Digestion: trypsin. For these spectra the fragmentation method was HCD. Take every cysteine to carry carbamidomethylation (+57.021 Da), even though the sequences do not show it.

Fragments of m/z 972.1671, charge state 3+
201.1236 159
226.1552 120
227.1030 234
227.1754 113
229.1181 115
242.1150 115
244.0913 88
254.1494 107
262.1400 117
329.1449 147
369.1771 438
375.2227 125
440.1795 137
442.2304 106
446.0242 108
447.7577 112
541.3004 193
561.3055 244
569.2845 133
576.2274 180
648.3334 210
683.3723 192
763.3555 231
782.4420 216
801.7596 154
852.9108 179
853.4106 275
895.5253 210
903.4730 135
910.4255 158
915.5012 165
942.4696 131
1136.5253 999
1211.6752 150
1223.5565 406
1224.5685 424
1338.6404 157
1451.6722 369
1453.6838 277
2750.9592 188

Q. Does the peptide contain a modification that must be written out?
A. No modifications to list.

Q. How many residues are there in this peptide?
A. 26 residues long.

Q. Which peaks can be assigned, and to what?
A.
201.1236	internal LS
227.1030	internal PE
227.1754	b2+
229.1181	internal LD
242.1150	internal SPG
254.1494	internal PGV
262.1400	y2+
329.1449	internal NDV
369.1771	internal PGVD
375.2227	y3+
561.3055	y4+
576.2274	internal PEFDS
648.3334	y5+
683.3723	b6+
763.3555	y6+
782.4420	b7+
852.9108	y15++
853.4106	y15++ iso1
895.5253	b8+
910.4255	y7+
1136.5253	y9+
1223.5565	y10+
1224.5685	y10+ iso1
1451.6722	y12+

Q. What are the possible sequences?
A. LLQNDVVILDSPGVDLSPEFDSWIDK
Est. probability: 99%
Not ruled out: none in contention